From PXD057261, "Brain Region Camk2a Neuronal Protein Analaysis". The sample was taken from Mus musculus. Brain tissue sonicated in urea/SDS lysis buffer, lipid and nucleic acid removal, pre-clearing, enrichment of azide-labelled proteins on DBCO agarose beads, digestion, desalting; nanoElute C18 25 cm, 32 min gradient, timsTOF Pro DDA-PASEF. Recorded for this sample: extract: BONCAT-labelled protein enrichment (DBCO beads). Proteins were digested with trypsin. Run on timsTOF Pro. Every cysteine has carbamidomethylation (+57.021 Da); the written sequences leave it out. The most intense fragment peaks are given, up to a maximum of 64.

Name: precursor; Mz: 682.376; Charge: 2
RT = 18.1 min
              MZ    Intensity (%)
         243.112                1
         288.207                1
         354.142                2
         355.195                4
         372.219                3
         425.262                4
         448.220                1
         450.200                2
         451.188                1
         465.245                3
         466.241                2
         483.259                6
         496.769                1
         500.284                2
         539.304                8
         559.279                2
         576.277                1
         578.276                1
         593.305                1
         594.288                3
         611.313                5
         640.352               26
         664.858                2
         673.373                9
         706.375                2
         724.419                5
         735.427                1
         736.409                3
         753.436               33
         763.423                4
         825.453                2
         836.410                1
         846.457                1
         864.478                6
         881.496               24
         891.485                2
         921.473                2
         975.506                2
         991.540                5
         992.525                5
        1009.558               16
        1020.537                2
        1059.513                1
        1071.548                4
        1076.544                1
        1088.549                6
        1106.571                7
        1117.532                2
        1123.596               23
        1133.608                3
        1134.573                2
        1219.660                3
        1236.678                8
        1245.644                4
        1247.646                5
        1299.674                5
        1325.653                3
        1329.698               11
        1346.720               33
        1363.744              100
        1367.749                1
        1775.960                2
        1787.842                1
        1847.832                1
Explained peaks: 1363.744 [precursor], 753.436 [y(6)], 640.352 [y(5)], 881.496 [y(7)], 1123.596 [y(9)], 1009.558 [y(8)], 673.373 [precursor-H2O²⁺], 539.304 [y(4)], 1236.678 [y(10)], 1106.571 [y(9)-NH3], 483.259 [b(4)], 864.478 [y(7)-NH3], 992.525 [y(8)-NH3], 611.313 [b(5)], 991.540 [y(8)-H2O], 425.262 [y(3)], 355.195 [b(3)], 594.288 [b(5)-NH3], 1219.660 [y(10)-NH3], 465.245 [b(4)-H2O], 736.409 [y(6)-NH3], 466.241 [internal LTNH], 825.453 [b(7)], 921.473 [b(8)-H2O], 288.207 [y(2)], 593.305 [b(5)-H2O], 496.769 [y(8)-NH3²⁺], 1059.513 [b(9)-NH3], 1076.544 [b(9)], 735.427 [y(6)-H2O]
Assignment: (fo)-VLNQQLTNHIR
Confidence: 0.85
Mods: formylation on the N-terminus
Chemical formula: C58H98N20O18
Matched intensity: 72%
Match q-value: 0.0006